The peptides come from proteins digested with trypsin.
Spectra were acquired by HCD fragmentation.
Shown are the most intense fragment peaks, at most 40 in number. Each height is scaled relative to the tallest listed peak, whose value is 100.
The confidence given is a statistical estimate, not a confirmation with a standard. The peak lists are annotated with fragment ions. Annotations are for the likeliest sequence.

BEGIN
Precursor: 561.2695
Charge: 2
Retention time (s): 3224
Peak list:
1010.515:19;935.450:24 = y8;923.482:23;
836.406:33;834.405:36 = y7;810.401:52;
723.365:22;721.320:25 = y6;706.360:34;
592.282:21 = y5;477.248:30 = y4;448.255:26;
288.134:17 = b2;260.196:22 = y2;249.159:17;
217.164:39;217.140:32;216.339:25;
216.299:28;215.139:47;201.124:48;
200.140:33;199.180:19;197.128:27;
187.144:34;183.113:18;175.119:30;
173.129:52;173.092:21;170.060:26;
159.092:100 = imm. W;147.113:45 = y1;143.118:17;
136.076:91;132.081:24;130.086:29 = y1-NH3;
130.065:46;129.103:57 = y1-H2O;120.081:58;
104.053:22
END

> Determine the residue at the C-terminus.
K, lysine.

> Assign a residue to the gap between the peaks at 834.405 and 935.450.
The gap equals 101.045 and corresponds to threonine (T), which has a residue mass of 101.048.

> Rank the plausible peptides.
WTIEDGC[Carbamidomethyl]IK (very high, 99%)

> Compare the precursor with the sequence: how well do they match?
That is an error of +1.9 ppm, since the calculated m/z is 561.2684.